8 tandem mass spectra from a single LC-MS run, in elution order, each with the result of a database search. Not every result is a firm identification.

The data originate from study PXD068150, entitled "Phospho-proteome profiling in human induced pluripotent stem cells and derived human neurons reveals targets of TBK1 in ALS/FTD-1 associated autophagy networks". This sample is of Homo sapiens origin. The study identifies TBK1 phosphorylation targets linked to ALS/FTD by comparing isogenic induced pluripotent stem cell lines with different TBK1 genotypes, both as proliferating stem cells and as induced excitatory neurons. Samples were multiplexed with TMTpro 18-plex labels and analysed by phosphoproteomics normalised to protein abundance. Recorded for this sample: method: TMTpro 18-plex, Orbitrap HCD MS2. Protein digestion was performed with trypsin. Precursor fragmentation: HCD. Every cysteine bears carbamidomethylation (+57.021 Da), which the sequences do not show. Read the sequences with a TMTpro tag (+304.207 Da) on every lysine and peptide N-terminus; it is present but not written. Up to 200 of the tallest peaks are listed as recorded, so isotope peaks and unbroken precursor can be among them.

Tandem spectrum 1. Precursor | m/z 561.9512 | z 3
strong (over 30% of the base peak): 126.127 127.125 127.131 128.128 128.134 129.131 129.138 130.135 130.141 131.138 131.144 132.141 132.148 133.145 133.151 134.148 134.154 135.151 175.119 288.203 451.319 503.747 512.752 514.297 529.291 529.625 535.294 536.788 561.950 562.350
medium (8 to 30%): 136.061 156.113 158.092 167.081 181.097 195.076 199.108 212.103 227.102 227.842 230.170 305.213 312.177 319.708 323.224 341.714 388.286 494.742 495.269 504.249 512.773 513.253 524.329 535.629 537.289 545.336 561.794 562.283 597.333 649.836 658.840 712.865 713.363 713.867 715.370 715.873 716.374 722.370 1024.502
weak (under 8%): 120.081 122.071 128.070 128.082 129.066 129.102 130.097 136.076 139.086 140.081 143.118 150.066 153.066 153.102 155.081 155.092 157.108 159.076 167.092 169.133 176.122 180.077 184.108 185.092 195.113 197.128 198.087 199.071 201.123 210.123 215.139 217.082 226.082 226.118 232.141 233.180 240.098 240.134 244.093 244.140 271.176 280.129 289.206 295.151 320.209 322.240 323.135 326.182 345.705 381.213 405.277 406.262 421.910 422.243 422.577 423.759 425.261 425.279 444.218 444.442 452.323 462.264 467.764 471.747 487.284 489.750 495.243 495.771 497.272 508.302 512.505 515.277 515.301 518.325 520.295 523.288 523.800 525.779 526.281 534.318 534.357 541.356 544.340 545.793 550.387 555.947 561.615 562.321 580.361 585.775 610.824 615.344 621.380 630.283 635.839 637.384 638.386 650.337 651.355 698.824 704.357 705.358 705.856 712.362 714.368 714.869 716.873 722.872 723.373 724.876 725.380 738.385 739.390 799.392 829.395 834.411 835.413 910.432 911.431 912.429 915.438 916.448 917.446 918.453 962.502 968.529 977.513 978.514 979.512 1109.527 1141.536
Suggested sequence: no confident match

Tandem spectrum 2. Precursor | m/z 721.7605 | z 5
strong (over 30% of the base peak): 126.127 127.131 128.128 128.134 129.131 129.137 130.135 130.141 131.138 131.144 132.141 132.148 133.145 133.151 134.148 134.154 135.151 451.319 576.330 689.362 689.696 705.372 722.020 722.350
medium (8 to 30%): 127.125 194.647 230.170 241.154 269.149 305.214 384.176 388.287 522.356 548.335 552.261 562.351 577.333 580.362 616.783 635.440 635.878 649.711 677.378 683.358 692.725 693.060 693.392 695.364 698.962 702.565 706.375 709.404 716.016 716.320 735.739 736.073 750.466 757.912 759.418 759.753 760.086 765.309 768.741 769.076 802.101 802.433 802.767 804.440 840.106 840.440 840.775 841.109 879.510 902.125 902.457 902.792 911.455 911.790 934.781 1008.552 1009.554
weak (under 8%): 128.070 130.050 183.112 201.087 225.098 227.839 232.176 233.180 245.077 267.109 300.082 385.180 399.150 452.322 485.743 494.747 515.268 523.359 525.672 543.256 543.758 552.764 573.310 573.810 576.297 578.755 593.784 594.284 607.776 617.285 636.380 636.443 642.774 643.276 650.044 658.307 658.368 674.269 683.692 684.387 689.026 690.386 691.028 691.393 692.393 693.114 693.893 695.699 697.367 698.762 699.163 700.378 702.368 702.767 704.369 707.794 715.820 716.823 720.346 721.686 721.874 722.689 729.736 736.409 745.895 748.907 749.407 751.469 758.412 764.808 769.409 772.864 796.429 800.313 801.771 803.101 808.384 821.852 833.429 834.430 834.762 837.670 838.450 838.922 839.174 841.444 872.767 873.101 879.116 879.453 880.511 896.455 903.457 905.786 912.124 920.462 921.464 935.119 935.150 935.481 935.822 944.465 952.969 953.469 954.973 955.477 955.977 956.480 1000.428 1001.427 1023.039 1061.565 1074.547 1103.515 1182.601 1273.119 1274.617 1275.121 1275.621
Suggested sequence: unassigned

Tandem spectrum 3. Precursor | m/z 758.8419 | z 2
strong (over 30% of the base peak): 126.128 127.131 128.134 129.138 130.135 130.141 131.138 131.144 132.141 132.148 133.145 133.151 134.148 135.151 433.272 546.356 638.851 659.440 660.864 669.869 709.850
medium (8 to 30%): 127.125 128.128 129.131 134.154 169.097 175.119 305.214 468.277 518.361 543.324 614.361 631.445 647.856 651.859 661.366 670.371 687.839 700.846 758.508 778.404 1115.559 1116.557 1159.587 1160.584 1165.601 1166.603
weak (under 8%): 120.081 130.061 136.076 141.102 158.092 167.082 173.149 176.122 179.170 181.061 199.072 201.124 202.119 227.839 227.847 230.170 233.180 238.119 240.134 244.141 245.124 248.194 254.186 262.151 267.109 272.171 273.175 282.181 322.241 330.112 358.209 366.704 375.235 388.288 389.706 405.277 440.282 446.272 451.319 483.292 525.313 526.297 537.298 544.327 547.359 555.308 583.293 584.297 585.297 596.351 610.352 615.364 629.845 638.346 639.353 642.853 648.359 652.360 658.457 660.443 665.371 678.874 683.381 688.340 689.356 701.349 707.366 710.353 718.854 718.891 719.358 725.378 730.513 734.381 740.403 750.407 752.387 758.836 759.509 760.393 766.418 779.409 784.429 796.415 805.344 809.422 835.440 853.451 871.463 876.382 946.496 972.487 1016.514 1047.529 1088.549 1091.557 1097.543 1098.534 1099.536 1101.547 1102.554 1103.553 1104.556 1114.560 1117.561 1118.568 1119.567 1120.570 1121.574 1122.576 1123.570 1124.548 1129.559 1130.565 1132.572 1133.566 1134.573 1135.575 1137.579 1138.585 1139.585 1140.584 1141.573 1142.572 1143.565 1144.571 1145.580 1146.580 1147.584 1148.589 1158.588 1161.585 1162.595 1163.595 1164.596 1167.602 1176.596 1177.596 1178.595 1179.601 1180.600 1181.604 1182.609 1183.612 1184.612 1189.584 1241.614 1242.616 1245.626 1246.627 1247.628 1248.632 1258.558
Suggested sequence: YS(+79.97)TS(+79.97)APAISR
Chance of being right: 75%
Lower-ranked matches: YST(+79.97)S(+79.97)APAISR (confidence 20%)
Peak annotations (best match):
mz,ion
126.128,reporter ion
127.125,reporter ion
127.131,reporter ion
128.128,reporter ion
128.134,reporter ion
129.131,reporter ion
129.138,reporter ion
130.135,reporter ion
130.141,reporter ion
131.138,reporter ion
131.144,reporter ion
132.141,reporter ion
132.148,reporter ion
133.145,reporter ion
133.151,reporter ion
134.148,reporter ion
134.154,reporter ion
135.151,reporter ion
136.076,immonium Y
158.092,y1-NH3
175.119,y1
176.122,y1 isotope
244.141,y2-H2O
245.124,y2-NH3
262.151,y2
305.214,tag ion
358.209,y3-NH3
375.235,y3
440.282,a1
446.272,y4
468.277,b1
525.313,y5-H2O
526.297,y5-NH3
537.298,b2-H3PO4
543.324,y5
544.327,y5 isotope
596.351,y6-H2O
614.361,y6
615.364,y6 isotope
638.346,b3-H3PO4
683.381,y7-H3PO4
709.850,p-H3PO4 2+
710.353,p-H3PO4 2+ isotope
784.429,y8-H3PO4
805.344,b4-H3PO4
876.382,b5-H3PO4

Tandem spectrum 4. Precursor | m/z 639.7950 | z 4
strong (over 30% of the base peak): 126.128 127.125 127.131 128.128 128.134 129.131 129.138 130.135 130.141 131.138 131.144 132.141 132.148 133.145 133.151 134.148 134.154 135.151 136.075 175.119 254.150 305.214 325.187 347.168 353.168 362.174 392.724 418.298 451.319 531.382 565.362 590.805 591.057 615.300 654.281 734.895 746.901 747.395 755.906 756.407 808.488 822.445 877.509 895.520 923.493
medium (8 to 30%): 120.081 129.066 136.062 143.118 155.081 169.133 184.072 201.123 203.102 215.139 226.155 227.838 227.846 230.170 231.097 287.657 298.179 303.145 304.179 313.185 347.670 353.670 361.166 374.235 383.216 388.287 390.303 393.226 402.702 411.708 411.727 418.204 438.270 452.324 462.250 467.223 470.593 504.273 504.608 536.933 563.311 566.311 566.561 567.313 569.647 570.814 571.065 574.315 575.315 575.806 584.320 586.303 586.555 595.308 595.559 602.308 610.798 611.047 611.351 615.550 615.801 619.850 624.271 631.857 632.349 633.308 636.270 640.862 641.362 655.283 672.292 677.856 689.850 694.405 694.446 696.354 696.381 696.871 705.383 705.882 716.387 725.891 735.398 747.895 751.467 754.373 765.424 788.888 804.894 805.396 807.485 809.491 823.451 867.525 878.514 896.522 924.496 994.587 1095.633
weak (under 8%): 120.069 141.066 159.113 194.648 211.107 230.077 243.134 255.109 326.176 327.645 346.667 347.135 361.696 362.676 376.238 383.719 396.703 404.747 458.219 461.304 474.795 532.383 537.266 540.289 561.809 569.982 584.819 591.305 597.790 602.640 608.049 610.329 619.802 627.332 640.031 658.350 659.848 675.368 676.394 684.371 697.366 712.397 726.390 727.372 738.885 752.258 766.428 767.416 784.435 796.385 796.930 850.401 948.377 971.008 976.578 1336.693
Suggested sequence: no reliable match

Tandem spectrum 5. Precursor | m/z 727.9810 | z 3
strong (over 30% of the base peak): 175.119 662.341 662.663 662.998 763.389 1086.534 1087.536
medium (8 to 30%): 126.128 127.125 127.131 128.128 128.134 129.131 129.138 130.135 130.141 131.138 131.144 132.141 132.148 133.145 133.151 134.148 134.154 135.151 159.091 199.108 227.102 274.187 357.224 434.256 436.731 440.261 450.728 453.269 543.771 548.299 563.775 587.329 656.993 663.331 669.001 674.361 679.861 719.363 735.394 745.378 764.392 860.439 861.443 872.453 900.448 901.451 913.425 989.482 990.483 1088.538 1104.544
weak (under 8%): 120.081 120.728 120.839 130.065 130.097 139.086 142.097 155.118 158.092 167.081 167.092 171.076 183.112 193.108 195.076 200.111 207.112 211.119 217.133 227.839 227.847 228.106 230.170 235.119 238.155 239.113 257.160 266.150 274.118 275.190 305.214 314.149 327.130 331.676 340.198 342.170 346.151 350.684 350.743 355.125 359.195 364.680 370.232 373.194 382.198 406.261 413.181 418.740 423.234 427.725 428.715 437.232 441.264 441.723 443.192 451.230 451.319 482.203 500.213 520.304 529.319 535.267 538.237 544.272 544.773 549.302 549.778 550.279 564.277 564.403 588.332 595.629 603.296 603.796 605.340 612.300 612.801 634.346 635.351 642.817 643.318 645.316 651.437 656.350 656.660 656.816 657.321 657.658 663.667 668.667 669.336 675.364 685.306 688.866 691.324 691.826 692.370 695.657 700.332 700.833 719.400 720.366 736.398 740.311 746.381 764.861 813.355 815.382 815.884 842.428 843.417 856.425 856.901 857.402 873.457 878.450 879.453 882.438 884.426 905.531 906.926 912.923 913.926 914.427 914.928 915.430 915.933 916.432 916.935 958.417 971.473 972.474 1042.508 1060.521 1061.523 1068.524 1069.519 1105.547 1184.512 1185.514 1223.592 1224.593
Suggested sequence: ENNTHPEWS(+79.97)FTT(+79.97)VR
Chance of being right: 80%
Lower-ranked matches: ENNTHPEWSFT(+79.97)T(+79.97)VR (confidence 10%)
Peak annotations (best match):
mz,ion
120.081,immonium F
126.128,reporter ion
127.125,reporter ion
127.131,reporter ion
128.128,reporter ion
128.134,reporter ion
129.131,reporter ion
129.138,reporter ion
130.135,reporter ion
130.141,reporter ion
131.138,reporter ion
131.144,reporter ion
132.141,reporter ion
132.148,reporter ion
133.145,reporter ion
133.151,reporter ion
134.148,reporter ion
134.154,reporter ion
135.151,reporter ion
158.092,y1-NH3
159.091,immonium W
175.119,y1
257.160,y2-NH3
274.187,y2
275.190,y2 isotope
305.214,tag ion
357.224,y3-H3PO4
406.261,a1
413.181,PEW internal
434.256,b1
441.723,b5-H2O 2+
450.728,b5 2+
451.230,b5 2+ isotope
520.304,a2
538.237,y4-H2O
548.299,b2
549.302,b2 isotope
563.775,b7 2+
564.277,b7 2+ isotope
605.340,y5-H3PO4
634.346,a3
635.351,a3 isotope
645.316,b3-NH3
656.816,b8 2+
662.341,b3
685.306,y5-H2O
691.324,b9-H3PO4 2+
691.826,b9-H3PO4 2+ isotope
735.394,a4
736.398,a4 isotope
740.311,b9 2+
745.378,b4-H2O
746.381,b4-H2O isotope
763.389,b4
764.392,b4 isotope
764.861,b10-H3PO4 2+
815.382,b11-H3PO4 2+
815.884,b11-H3PO4 2+ isotope
872.453,a5
873.457,a5 isotope
882.438,b5-H2O
900.448,b5
901.451,b5 isotope
958.417,y7-H3PO4
1184.512,y9-H3PO4
1185.514,y9-H3PO4 isotope

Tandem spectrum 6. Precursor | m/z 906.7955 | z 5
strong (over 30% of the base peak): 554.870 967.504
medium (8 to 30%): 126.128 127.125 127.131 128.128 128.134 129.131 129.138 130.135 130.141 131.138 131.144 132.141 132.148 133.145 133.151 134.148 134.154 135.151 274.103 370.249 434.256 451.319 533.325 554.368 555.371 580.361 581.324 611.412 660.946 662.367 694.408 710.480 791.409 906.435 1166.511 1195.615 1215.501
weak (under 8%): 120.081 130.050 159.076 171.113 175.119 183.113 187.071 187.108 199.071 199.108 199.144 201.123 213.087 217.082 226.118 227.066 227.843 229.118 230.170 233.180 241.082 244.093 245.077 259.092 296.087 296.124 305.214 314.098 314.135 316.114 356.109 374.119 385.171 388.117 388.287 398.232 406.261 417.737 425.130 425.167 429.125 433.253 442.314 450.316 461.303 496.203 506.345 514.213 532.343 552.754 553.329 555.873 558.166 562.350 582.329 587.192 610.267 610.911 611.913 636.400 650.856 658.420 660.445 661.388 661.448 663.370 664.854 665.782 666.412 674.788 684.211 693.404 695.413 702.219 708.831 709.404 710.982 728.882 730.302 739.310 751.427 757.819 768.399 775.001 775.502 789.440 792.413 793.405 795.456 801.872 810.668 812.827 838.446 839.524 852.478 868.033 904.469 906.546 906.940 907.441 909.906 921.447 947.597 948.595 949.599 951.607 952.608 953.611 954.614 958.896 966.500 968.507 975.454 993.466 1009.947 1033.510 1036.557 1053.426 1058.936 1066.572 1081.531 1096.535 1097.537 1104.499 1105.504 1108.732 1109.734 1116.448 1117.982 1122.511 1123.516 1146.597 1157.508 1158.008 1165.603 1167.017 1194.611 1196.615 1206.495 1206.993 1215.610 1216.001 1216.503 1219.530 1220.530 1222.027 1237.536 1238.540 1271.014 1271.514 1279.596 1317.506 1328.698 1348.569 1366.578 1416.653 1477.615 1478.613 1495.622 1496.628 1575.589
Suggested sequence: EVEEDSEDEEM(+15.99)S(+79.97)EDEEDDS(+79.97)SGEEVVIPQKK
Chance of being right: 40%
Lower-ranked matches: EVEEDSEDEEM(+15.99)S(+79.97)EDEEDDSS(+79.97)GEEVVIPQKK (confidence 30%); EVEEDSEDEEM(+15.99)SEDEEDDS(+79.97)S(+79.97)GEEVVIPQKK (confidence 25%)
Peak annotations (best match):
mz,ion
126.128,reporter ion
127.125,reporter ion
127.131,reporter ion
128.128,reporter ion
128.134,reporter ion
129.131,reporter ion
129.138,reporter ion
130.135,reporter ion
130.141,reporter ion
131.138,reporter ion
131.144,reporter ion
132.141,reporter ion
132.148,reporter ion
133.145,reporter ion
133.151,reporter ion
134.148,reporter ion
134.154,reporter ion
135.151,reporter ion
159.076,GE-CO internal
187.071,GE internal
199.071,SE-H2O internal
199.144,VV internal
201.123,VE-CO internal
217.082,SE internal
226.118,PQ internal
227.066,ED-H2O internal
229.118,VE internal
241.082,EE-H2O internal
245.077,ED internal
259.092,EE internal
274.103,SGE internal
305.214,tag ion
316.114,GEE internal
356.109,EED-H2O internal
370.249,y4 3+
374.119,EED internal
406.261,a1
434.256,b1
442.314,y2 2+
451.319,y1
506.345,y3 2+
533.325,b2
554.870,y4 2+
555.371,y4 2+ isotope
555.873,y4 2+ 2nd isotope
611.412,y5 2+
611.913,y5 2+ isotope
658.420,PQK internal
660.946,y6 2+
661.448,y6 2+ isotope
662.367,b3
663.370,b3 isotope
710.480,y7 2+
710.982,y7 2+ isotope
775.001,y8 2+
775.502,y8 2+ isotope
791.409,b4
792.413,b4 isotope
839.524,y9 2+
868.033,y10 2+
975.454,b6-H2O
993.466,b6
1104.499,b7-H2O
1105.504,b7-H2O isotope
1108.732,y4
1109.734,y4 isotope
1122.511,b7
1123.516,b7 isotope
1219.530,b8-H2O
1220.530,b8-H2O isotope
1237.536,b8
1238.540,b8 isotope
1348.569,b9-H2O
1366.578,b9
1477.615,b10-H2O
1478.613,b10-H2O isotope
1495.622,b10
1496.628,b10 isotope

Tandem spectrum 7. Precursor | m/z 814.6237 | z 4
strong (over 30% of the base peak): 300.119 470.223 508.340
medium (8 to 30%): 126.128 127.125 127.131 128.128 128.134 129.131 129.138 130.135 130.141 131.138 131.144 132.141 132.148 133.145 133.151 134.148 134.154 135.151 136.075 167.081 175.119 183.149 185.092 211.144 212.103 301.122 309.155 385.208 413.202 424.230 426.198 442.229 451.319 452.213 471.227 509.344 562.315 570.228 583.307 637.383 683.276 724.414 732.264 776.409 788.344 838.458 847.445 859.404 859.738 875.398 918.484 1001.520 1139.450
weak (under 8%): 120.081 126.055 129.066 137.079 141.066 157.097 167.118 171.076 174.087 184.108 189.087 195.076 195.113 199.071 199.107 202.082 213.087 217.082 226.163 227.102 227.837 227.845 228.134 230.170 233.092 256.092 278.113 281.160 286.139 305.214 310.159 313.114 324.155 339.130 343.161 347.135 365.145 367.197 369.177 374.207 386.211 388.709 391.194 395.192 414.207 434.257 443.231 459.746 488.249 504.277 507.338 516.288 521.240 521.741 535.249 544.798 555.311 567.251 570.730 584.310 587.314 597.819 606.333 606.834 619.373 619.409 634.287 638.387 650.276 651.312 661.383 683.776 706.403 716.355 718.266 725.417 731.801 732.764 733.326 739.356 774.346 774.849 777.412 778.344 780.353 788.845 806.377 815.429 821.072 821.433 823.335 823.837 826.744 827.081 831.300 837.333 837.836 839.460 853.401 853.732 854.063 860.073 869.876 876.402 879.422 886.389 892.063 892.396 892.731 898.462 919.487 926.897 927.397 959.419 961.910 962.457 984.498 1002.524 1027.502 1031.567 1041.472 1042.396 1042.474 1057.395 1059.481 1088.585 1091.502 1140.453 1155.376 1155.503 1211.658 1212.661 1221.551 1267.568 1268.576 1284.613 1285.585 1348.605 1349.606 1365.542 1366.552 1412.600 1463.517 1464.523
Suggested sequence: no reliable match

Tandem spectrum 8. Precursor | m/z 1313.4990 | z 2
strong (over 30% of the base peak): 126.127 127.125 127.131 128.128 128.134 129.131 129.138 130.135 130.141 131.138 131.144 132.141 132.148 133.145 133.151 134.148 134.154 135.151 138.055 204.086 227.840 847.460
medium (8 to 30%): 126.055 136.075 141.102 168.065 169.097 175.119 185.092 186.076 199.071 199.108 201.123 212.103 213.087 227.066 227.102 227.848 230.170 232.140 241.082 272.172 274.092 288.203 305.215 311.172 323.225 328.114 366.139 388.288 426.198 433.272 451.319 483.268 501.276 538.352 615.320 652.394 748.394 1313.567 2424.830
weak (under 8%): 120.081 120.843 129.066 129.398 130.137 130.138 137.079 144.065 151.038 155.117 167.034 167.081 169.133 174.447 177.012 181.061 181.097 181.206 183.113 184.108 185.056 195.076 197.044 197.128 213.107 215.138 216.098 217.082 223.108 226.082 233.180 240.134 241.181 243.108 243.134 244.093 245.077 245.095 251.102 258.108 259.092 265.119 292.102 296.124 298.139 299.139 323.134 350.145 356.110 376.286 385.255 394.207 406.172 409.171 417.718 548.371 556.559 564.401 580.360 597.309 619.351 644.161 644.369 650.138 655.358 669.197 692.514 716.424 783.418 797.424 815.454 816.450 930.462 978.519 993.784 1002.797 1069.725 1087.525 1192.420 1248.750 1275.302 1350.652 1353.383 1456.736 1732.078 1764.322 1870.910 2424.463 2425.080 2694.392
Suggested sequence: not identified